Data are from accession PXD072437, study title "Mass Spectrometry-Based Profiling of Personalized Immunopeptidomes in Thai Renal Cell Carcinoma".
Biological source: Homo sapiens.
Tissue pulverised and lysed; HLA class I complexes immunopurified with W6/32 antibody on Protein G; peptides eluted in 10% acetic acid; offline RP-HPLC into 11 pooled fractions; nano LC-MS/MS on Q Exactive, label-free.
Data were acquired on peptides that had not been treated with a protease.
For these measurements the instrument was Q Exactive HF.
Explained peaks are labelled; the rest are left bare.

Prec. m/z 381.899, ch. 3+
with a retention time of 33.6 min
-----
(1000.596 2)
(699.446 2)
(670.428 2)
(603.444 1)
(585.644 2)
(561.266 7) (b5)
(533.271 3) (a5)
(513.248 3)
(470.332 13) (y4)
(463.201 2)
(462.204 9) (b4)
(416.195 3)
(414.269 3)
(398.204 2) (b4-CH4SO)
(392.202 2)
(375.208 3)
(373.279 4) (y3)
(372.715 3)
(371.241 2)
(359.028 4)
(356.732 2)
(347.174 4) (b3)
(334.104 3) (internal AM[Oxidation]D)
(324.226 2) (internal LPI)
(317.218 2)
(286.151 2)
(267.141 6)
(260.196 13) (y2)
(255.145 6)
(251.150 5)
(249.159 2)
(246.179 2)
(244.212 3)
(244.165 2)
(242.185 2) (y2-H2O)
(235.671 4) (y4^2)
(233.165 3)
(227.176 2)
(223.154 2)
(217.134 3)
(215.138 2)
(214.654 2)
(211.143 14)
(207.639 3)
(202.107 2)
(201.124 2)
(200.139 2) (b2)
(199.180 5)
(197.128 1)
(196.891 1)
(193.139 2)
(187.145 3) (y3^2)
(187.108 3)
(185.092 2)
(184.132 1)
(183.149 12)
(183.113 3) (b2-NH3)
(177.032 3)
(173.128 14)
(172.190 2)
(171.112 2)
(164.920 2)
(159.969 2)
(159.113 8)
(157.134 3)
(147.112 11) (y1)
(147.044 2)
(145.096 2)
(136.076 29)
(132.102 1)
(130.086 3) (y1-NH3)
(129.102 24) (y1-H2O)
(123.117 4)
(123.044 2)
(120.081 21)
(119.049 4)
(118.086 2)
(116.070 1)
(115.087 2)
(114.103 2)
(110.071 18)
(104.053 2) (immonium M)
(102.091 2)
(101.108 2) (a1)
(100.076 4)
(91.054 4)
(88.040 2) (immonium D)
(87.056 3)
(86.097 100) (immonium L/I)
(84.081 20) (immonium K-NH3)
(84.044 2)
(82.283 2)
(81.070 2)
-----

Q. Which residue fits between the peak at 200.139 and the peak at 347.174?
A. The residue mass of methionine (M) with oxidation is 147.035, which matches the gap of 147.035.

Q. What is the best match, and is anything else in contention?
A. {"KAM[Oxidation]DVLPILK": "almost certain"}

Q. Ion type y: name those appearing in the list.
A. y1, y2, y3 and y4.

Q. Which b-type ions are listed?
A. b2, b3, b4 and b5.

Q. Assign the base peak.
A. The identity of the m/z 86.097 peak is immonium L/I: the immonium ion of leucine or isoleucine.